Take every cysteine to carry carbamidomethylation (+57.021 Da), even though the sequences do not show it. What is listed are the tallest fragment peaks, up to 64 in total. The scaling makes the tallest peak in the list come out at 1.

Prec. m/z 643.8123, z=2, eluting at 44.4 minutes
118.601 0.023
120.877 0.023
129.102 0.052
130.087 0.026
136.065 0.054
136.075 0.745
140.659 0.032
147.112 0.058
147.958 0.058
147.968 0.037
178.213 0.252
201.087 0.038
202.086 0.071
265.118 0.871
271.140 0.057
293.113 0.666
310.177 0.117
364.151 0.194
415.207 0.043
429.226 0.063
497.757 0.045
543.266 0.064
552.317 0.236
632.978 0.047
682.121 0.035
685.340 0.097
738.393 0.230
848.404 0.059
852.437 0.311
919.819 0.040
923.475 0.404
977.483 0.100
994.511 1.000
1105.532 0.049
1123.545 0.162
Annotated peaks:
129.102  y1-18
130.087  y1-17
136.075  immonium Y
147.112  y1
201.087  internal-EA
265.118  a2
293.113  b2
310.177  y2
364.151  b3
429.226  internal-WK(gg)
497.757  y7^2
543.266  internal-NWK(gg)
552.317  y3
738.393  y4
852.437  y5
923.475  y6
977.483  y7-17
994.511  y7
1123.545  y8
Likeliest peptide: YEAANWK(gg)YK
Est. probability: 99%
Mods: a diglycine remnant of ubiquitin on K7; Elemental formula: C60H83N15O17; Theoretical neutral mass: 1285.6091 Da; Mass error: +0.7 ppm; Intensity explained: 85%; Source protein: Proteasome subunit alpha type-6 (PSMA6, P60900)

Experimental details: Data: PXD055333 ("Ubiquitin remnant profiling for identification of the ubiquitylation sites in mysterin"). Derived from Homo sapiens. Conditions of this sample: strain: HEK293T; material: cells; genotype: mysterin RING finger and ATPase mutant (H4014N/K2426A/K2775A) overexpression; extract: K-ε-GG ubiquitin remnant peptide enrichment. Digestion enzyme: trypsin. The peptide ions were fragmented by HCD; the mass spectrometer was Orbitrap Fusion Lumos.